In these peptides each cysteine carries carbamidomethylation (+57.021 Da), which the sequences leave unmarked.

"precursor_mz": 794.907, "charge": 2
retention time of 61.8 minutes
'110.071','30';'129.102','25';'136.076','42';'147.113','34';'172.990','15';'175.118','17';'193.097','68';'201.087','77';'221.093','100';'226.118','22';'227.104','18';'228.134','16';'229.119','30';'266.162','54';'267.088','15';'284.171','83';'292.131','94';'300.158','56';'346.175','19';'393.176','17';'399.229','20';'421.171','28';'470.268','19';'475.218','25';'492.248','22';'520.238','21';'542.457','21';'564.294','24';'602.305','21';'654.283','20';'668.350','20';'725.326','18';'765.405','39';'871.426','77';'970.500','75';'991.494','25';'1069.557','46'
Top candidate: GYAEVVVASENSVHK
P(correct): 0.99
Modifications: none | Calculated mass: 1587.7893 Da | Matched intensity: 74% | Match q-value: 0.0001 | Neutral mass: 1587.799 Da
Marked peaks:
110.071,imm H
129.102,y1-H2O
136.076,imm Y
147.113,y1
193.097,a2
201.087,internal AE
221.093,b2
229.119,internal EV
266.162,y2-H2O
284.171,y2
292.131,b3
300.158,internal AEV
393.176,a4
421.171,b4
470.268,y4
492.248,a5
520.238,b5
871.426,y8
970.500,y9
1069.557,y10

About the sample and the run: The origin of the sample is Homo sapiens. For digestion, trypsin was used. For these measurements the instrument was Q Exactive and fragmentation was done by HCD.